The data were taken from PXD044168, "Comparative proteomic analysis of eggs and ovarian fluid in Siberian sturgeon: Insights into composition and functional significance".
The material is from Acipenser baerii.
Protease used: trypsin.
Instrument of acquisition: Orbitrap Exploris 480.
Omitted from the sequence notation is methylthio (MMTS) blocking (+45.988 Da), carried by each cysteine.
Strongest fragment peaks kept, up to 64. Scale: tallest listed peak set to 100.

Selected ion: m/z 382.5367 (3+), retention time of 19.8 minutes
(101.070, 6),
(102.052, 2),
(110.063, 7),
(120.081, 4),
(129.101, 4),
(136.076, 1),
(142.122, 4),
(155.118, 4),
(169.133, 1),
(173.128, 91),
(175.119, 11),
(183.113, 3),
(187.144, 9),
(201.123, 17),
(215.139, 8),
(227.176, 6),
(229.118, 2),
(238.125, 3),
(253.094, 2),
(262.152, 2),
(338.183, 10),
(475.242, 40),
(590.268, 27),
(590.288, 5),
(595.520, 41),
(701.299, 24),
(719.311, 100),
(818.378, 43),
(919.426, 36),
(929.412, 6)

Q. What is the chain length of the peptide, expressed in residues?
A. 9 residues in total.

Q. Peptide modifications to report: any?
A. No reportable modification.

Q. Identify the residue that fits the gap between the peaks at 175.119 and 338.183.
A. Peak-to-peak difference 163.064; matches tyrosine (Y), residue mass 163.063.

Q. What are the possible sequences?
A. IITVEDHYR
Certainty: 0.99
Runners-up: none close

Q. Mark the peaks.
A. {"136.076": "Y immonium", "173.128": "int(TV-28)", "175.119": "y(1)", "183.113": "int(TV-18)", "187.144": "int(IT-28)", "201.123": "int(TV)", "215.139": "int(IT)", "227.176": "b(2)", "229.118": "int(VE)", "238.125": "y(3)^2", "253.094": "int(DH)", "338.183": "y(2)", "475.242": "y(3)", "590.268": "y(4)", "701.299": "y(5)-18", "719.311": "y(5)", "818.378": "y(6)", "919.426": "y(7)"}

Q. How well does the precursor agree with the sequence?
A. Referenced to the computed m/z of 382.5365, the error is +0.5 ppm.

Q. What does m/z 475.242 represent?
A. The peak at m/z 475.242 is assigned to y(3), which represents the last 3 residues (HYR), charge 1+.

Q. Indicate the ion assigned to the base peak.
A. m/z 719.311 is identified as y(5), representing the last 5 residues (EDHYR), charge 1+.

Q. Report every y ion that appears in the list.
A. y1, y2, y3, y4, y5, y6 and y7.